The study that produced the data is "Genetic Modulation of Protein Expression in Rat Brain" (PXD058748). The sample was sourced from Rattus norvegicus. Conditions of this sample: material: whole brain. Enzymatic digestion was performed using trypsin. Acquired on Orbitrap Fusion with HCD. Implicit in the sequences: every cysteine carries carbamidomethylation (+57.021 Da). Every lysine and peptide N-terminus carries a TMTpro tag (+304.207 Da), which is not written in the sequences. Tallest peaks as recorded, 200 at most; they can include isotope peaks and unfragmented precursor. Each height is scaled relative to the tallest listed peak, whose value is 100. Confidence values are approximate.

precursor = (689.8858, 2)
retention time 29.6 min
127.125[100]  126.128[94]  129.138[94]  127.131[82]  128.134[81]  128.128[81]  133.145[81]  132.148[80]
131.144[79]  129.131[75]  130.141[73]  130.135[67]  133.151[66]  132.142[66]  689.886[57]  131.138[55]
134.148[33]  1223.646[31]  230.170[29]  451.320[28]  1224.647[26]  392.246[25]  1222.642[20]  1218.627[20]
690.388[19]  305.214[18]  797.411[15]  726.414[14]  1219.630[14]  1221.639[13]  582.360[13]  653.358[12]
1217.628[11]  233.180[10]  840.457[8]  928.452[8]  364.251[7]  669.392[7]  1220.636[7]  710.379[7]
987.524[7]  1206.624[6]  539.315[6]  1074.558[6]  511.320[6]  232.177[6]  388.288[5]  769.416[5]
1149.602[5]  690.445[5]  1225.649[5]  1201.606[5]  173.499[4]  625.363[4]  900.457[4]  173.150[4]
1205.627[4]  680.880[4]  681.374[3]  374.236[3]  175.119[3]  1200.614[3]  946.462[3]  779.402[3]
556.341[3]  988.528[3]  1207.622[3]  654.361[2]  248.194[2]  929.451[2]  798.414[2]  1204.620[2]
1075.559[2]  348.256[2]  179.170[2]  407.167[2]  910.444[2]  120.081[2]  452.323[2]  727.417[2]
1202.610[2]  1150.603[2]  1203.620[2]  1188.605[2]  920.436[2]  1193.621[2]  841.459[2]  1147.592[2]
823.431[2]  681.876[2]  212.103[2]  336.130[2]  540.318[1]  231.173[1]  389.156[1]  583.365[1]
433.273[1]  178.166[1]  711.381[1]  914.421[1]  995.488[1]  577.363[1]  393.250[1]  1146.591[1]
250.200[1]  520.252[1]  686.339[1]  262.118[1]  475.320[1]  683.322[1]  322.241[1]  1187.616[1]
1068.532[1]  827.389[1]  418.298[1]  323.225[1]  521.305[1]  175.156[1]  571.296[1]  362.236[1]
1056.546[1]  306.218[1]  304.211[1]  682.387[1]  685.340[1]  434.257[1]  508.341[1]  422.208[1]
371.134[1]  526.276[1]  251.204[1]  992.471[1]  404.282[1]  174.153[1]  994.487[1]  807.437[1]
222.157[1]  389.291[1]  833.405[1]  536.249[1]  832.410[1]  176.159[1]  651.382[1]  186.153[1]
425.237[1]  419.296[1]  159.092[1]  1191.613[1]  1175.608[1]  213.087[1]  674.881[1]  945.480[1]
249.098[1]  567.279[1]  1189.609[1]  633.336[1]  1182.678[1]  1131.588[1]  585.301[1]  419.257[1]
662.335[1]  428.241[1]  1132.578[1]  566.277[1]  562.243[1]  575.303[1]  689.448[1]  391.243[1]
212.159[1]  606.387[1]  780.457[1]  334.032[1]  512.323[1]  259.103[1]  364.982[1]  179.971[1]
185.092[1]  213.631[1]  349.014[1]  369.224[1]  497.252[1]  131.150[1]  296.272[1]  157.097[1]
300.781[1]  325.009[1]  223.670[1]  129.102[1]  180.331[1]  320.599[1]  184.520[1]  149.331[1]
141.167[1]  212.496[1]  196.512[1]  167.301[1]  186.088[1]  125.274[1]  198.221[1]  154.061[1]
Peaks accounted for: 120.081 (immonium F); 126.128 (tag reporter); 127.125 (tag reporter); 127.131 (tag reporter); 128.128 (tag reporter); 128.134 (tag reporter); 129.131 (tag reporter); 129.138 (tag reporter); 130.135 (tag reporter); 130.141 (tag reporter); 131.138 (tag reporter); 131.144 (tag reporter); 131.150 (tag reporter); 132.142 (tag reporter); 132.148 (tag reporter); 133.145 (tag reporter); 133.151 (tag reporter); 134.148 (tag reporter); 259.103 (internal NGS); 305.214 (cleaved tag); 306.218 (cleaved tag 13C); 364.251 (a1); 392.246 (b1); 393.250 (b1 13C); 451.320 (y1); 452.323 (y1 13C); 511.320 (a2); 512.323 (a2 13C); 521.305 (b2-H2O); 539.315 (b2); 540.318 (b2 13C); 582.360 (y2); 583.365 (y2 13C); 625.363 (a3); 651.382 (y3-H2O); 653.358 (b3); 654.361 (b3 13C); 669.392 (y3); 680.880 (precursor-H2O^2); 682.387 (a4); 689.886 (precursor^2); 690.388 (precursor^2 13C); 710.379 (b4); 711.381 (b4 13C); 726.414 (y4); 727.417 (y4 13C); 769.416 (a5); 779.402 (b5-H2O); 797.411 (b5); 798.414 (b5 13C); 823.431 (y5-NH3); 840.457 (y5); 841.459 (y5 13C); 900.457 (a6); 910.444 (b6-H2O); 928.452 (b6); 929.451 (b6 13C); 987.524 (y6); 988.528 (y6 13C)
Interpretation: SFNGSMK, probability 99%
PTMs: only the fixed ones; Chemical formula: C48[13C]14H101N11[15N]4O17S; Theoretical neutral mass: 1377.7572 Da; Bonds covered: 6 of 6; Observed mass: 1377.757 Da; Order not shown by the fragments: none